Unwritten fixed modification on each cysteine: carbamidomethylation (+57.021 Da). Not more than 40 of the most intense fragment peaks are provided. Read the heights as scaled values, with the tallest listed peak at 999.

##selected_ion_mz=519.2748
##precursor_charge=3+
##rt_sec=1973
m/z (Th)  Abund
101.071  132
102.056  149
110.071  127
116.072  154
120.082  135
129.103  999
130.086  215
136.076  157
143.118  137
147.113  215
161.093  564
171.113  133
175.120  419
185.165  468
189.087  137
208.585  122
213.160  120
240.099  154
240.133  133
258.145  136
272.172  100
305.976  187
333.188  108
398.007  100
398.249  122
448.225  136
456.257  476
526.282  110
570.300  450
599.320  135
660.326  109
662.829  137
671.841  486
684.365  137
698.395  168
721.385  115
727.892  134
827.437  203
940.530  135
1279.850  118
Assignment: TSGIEQLEKNPSPR
Assignment confidence: 99%
Other possibilities: none in contention
Explained intensity: 42%
Backbone bonds with an ion: 9 of 13
Peaks accounted for:
ion	m/z
Imm-Q	101.071
Imm-E	102.056
a2	161.093
y1	175.120
b2	189.087
internal SGI-H2O	240.133
internal SGI	258.145
y2	272.172
y4	456.257
y9-NH3++	526.282
y5	570.300
y12++	684.365
y6	698.395
y13++	727.892
y7	827.437
y8	940.530

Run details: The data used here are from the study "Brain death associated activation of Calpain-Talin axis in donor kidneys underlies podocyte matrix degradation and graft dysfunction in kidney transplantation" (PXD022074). The specimen is from Homo sapiens. Conditions of this sample: run type: fraction series; material: kidney cortex biopsy, pooled; fraction: gel slice 17. Protease used: trypsin. Instrument: Q Exactive HF.